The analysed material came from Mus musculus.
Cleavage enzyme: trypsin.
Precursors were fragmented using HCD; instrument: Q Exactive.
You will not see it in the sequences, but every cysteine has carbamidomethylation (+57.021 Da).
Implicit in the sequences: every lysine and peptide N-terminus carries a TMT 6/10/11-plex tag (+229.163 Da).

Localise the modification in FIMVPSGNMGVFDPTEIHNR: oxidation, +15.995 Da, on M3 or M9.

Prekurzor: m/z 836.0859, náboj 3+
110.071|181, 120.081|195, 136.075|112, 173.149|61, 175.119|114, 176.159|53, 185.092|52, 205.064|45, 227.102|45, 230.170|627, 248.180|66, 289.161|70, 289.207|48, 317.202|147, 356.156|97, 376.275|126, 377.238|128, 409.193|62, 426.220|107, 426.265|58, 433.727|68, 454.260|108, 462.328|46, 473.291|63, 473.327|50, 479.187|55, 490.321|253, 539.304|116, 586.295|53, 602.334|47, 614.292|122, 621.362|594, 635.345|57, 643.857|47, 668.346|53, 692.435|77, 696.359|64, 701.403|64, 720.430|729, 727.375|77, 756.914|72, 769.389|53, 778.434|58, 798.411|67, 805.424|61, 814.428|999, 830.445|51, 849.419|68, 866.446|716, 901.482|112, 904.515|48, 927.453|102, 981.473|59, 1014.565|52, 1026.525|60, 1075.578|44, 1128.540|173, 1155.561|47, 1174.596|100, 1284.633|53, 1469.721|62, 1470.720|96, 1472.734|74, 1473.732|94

M9 is the site: FIMVPSGNM(+15.99)GVFDPTEIHNR. Agreement with b3 at 621.362, b4 at 720.430 and b6 at 904.515 is found for M9 but not for M3.

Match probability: 99%
Annotation: y1 at 175.119, y2 at 289.161, y3 at 426.220, y4 at 539.304, y5 at 668.346, y6 at 769.389, y7 at 866.446, y7^2 at 433.727, y8 at 981.473, y9 at 1128.540, y11 at 1284.633, b1 at 377.238, b2 at 490.321, b3 at 621.362, b4 at 720.430, b6 at 904.515, b8 at 1075.578, y3-NH3 at 409.193, y7-NH3 at 849.419, a2 at 462.328, a4 at 692.435, internal-PS at 185.092, internal-M(+15.99)G at 205.064, internal-PSGN at 356.156, imm(H) at 110.071, imm(F) at 120.081, tag ion at 230.170